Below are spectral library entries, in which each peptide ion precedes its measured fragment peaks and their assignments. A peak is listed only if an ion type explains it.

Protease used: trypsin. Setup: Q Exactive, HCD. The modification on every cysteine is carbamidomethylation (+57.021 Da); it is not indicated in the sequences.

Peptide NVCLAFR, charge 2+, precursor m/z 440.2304
72.0816:999 imm V; 86.0972:723 imm L/I; 87.0561:91 a1; 120.0811:222 imm F; 133.0427:84 imm C(cam); 158.0925:364 y1-17
175.1196:220 y1; 186.1238:790 a2; 214.1189:124 b2; 305.1622:45 y2-17; 322.1877:69 y2; 333.6734:27 y5^2
376.1966:24 y3-17; 393.2242:157 y3; 506.3098:198 y4; 649.3082:26 y5-17; 666.3389:689 y5
Posterior probability: 98%

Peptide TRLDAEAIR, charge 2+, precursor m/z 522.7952
74.0608:173 a1; 84.0454:116 imm E-18; 86.0971:999 imm L/I; 102.0554:104 imm E; 112.0874:72 imm R-17; 158.0932:132 y1-17
175.1190:621 y1; 241.1297:224 b2-17; 258.1547:64 b2; 359.2402:142 y3; 486.2691:231 b4; 513.7952:125 p-18^2
514.2834:120 p-17^2; 559.3192:368 y5; 674.3441:134 y6; 686.3434:147 b6; 757.3795:242 b7; 787.4319:288 y7
842.4673:86 a8; 870.4670:142 b8
Posterior probability: 99%